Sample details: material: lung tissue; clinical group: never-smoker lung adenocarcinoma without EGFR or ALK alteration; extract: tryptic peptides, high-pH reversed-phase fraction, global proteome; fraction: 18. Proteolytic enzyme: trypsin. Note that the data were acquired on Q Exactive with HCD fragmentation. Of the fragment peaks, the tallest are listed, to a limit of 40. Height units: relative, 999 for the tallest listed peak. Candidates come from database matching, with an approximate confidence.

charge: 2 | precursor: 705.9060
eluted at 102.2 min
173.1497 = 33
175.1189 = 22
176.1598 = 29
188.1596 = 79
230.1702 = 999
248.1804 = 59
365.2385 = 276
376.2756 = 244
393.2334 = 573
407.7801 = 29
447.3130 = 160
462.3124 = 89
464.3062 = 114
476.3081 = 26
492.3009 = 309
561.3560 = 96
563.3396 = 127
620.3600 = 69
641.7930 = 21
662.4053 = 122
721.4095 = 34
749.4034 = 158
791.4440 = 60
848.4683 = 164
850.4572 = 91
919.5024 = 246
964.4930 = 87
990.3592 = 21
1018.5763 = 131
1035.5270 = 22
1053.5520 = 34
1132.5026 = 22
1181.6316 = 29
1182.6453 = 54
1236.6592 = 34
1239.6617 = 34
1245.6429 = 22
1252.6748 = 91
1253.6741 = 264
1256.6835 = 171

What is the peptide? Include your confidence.
(+229.16)-YVAGETNAK(+229.16) (confident, 99%)

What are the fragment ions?
230.1702 -> tag ion, 393.2334 -> b1, 492.3009 -> b2, 365.2385 -> a1, 919.5024 -> y7, 376.2756 -> y1, 848.4683 -> y6, 447.3130 -> y2, 749.4034 -> b5, 1018.5763 -> y8, 563.3396 -> b3, 662.4053 -> y4, 464.3062 -> a2, 561.3560 -> y3, 850.4572 -> b6, 964.4930 -> b7, 620.3600 -> b4, 791.4440 -> y5, 721.4095 -> a5, 1035.5270 -> b8

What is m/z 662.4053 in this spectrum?
The peak at m/z 662.4053 belongs to y4, i.e. the last 4 residues (TNAK), charge 1+.

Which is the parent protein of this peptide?
Protein FAM114A2 (FAM114A2, Q9NRY5), residues 132 to 140.

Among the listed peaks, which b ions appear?
b1, b2, b3, b4, b5, b6, b7 and b8.